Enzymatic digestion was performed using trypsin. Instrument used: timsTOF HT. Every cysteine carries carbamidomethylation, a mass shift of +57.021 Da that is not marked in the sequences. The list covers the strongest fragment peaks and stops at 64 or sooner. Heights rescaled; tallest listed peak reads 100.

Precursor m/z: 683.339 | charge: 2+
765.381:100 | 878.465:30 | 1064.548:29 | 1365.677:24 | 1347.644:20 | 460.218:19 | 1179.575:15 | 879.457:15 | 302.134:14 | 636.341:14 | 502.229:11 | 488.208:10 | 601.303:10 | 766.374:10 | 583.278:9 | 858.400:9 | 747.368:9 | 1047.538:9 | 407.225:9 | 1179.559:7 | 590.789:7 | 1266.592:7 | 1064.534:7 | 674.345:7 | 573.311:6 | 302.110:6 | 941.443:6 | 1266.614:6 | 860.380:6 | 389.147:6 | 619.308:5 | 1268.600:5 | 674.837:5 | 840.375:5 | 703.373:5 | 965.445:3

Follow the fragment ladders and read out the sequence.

Precursor at m/z 683.339 and 2+, hence neutral mass 1364.663 Da.

The y-ion series, read from the C-terminus, with a start of 19.018 (water plus a proton):
y ion 407.225: +388.207 = an unread stretch
y ion 636.341: +229.116 = a gap that could be Q + T
y ion 765.381: +129.040 = E
y ion 878.465: +113.084 = L/I
y ion 1064.548: +186.083 = W
y ion 1179.575: +115.027 = D
y ion 1266.592: +87.017 = S
End of the y ladder to MH+: 99.08 = V

b ions: N-terminus first, starting mass one proton (1.007):
b ion 302.134: +301.127 = an unread stretch
b ion 488.208: +186.074 = W
b ion 601.303: +113.095 = L/I
b ion 858.400: +257.097 = a gap that could be A + W, or C(+57.02) + P, or E + Q

Joining the ladders at b 858.400 and y 636.341: 128.06 = Q
Joining the ladders at b 858.400 and y 407.225: 101.05 = T

Partial sequence: VSDWLEQT(388.207 Da). L = Leu or Ile.

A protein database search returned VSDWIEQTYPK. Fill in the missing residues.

388.207 Da is YPK, whose residues add up to 388.211.
Total: 1364.661 Da calculated, 1364.663 Da from the precursor.

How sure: 0.99
Fragment matches: y3 (407.225) | y5 (636.341) | y6 (765.381) | y7 (878.465) | y8 (1064.548) | y9 (1179.575) | y10 (1266.592) | b3 (302.134) | b4 (488.208) | b5 (601.303) | b7 (858.400) | y5-NH3 (619.308) | y6-H2O (747.368) | b5-H2O (583.278) | b7-H2O (840.375) | b8-H2O (941.443) | a4 (460.218) | p-H2O^2+ (674.345) | p-NH3^2+ (674.837) | p (1365.677) | internal-SDW (389.147) | internal-SDWI (502.229)